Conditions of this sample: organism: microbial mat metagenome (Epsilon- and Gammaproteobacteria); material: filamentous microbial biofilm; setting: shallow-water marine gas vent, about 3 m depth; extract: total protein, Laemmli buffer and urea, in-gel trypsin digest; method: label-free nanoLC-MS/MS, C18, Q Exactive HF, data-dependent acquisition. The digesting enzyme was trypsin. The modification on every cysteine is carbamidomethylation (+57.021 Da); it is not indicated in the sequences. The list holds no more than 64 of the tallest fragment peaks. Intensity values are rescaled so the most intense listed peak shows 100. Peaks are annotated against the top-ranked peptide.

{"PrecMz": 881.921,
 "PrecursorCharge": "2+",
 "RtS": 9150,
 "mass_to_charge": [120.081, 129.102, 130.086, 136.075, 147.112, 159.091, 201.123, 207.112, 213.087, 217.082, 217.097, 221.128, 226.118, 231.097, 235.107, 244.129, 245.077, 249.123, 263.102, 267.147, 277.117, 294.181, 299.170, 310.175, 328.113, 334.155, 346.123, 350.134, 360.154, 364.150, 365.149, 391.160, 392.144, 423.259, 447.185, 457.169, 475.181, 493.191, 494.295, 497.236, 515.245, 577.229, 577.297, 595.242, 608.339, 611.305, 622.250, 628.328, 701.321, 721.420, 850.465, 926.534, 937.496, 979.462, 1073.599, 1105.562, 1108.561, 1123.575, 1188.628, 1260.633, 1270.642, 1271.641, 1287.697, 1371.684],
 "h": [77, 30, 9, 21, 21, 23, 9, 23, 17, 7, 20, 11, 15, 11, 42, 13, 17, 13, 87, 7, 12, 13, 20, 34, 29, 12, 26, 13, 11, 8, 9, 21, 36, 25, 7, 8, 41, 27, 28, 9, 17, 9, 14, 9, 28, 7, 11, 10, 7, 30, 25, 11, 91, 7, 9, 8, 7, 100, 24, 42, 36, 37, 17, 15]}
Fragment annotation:
- 1123.575: y9
- 937.496: y8
- 263.102: b2
- 120.081: imm(F)
- 235.107: a2
- 475.181: b4-H2O
- 1271.641: y10 M+1
- 1270.642: y10
- 392.144: b3
- 310.175: y2
- 129.102: y1-H2O
- 328.113: DET-H2O internal
- 608.339: y5
- 494.295: y4
- 493.191: b4
- 346.123: DET internal
- 423.259: y3
- 850.465: y7
- 159.091: imm(W)
- 136.075: imm(Y)
- 147.112: y1
- 299.170: NAL internal
- 245.077: DE internal
- 213.087: ET-H2O internal
- 1371.684: y11
- 249.123: TF internal
- 334.155: FW internal
- 622.250: b5-H2O
- 221.128: TF-CO internal
- 231.097: ET internal
- 130.086: y1-NH3
- 364.150: a3
- 1105.562: y9-H2O
- 217.082: DE-CO internal
Peptide candidates:
1) FDETFWSE(me)VNALYK (low)
Measured neutral mass: 1761.827 Da